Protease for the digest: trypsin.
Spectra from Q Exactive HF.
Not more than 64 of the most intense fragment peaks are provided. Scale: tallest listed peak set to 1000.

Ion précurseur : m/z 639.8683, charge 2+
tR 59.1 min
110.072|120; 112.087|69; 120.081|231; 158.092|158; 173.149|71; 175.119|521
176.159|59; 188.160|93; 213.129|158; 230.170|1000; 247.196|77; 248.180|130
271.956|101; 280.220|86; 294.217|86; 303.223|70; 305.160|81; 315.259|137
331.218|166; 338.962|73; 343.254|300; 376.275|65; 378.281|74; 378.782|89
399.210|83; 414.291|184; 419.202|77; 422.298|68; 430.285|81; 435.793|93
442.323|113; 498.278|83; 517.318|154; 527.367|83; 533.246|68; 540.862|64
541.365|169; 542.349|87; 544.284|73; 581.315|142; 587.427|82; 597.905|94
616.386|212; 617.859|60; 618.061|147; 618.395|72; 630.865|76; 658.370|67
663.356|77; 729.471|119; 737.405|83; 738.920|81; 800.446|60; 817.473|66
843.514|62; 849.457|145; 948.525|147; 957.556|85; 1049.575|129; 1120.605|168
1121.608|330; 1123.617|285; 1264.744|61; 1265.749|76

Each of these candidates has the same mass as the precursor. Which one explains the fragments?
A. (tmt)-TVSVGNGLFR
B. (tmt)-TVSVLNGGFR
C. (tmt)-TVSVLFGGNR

(tmt)-TVSVLNGGFR, candidate B.

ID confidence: 99%
Annotation: imm. R-NH3 = 112.087; imm. F = 120.081; y1-NH3 = 158.092; y1 = 175.119; whole tag = 230.170; a1 = 303.223; y2-NH3 = 305.160; b1 = 331.218; y4-NH3 = 419.202; b2 = 430.285; b3 = 517.318; y5-NH3 = 533.246; b4 = 616.386; p-H2O 2+ = 630.865; y6 = 663.356; b5 = 729.471; b6 = 843.514; y8 = 849.457; y9 = 948.525; b8 = 957.556